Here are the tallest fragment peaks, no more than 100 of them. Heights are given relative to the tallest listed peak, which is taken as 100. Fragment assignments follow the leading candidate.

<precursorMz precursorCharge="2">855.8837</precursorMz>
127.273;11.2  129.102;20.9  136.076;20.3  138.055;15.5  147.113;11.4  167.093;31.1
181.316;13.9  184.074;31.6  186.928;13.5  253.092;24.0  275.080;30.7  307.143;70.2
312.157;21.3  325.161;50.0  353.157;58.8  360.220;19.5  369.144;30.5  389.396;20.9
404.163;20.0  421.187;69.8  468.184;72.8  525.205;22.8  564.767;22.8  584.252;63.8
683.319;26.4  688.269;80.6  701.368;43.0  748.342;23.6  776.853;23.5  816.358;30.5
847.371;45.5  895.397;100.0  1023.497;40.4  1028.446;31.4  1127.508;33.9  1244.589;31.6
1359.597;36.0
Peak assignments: y(7) = 895.397, b(7) = 688.269, b(5) = 468.184, y(2) = 307.143, y(3) = 421.187, y(4) = 584.252, b(4) = 353.157, a(4) = 325.161, parent-NH3^2 = 847.371, y(8) = 1023.497, b(11) = 1127.508, b(10) = 1028.446, int(NC[Carbamidomethyl]) = 275.080, b(8) = 816.358, y(5) = 683.319, int(HD) = 253.092, y(12)^2 = 748.342, y(13)^2 = 776.853, b(6) = 525.205, int(PDV) = 312.157, y(1)-H2O = 129.102, Y immonium = 136.076, y(3)-NH3 = 404.163, y(1) = 147.113
Candidate peptides:
1. SAGHDGYKPDVYNC[Carbamidomethyl]K 99%
PTMs: carbamidomethylation on C14
Calculated mass: 1709.7468 Da
Precursor mass error: +3.6 ppm
Cleavage: one end was not made by the enzyme
Order not fixed by the main ion series: S1-A2, P9-D10

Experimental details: Proteins were subjected to digestion with trypsin. Ions fragmented via HCD.